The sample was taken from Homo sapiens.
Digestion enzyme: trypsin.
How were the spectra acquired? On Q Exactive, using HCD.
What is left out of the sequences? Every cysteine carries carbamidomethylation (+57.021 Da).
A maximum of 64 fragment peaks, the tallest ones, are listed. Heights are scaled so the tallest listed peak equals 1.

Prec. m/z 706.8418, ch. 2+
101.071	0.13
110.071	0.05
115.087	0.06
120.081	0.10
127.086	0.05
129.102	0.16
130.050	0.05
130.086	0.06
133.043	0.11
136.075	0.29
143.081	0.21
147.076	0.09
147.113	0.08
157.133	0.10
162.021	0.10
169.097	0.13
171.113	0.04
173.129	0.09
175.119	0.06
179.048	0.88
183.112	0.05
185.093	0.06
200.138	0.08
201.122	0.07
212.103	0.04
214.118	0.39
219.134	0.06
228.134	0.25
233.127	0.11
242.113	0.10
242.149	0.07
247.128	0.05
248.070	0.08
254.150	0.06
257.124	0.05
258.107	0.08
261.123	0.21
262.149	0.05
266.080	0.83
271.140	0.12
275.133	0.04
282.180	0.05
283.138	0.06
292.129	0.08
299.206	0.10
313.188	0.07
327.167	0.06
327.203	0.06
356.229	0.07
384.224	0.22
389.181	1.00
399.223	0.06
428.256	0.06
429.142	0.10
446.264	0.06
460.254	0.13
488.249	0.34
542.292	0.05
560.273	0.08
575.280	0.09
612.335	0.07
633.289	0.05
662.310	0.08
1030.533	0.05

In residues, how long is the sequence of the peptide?
A total of 14 residues.

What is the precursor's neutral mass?
Mass (neutral) 1411.669 Da, computed as (m/z − 1.00728) × 2.

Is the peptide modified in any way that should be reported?
Modifications to report: none.

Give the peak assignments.
179.048 y1, 266.080 y2, 429.142 y3, 143.081 b2, 214.118 b3, 327.203 b4, 384.224 b5, 612.335 b7, 248.070 y2-H2O, 115.087 a2, 299.206 a4, 356.229 a5, 242.149 int. AIG, 313.188 int. AAIG, 399.223 int. IGID, 133.043 imm C(cam), 136.075 imm Y

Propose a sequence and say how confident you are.
1) AAAIGIDLGTTYSC | 99%

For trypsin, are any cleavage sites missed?
No site was missed.

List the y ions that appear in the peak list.
y1, y2 and y3.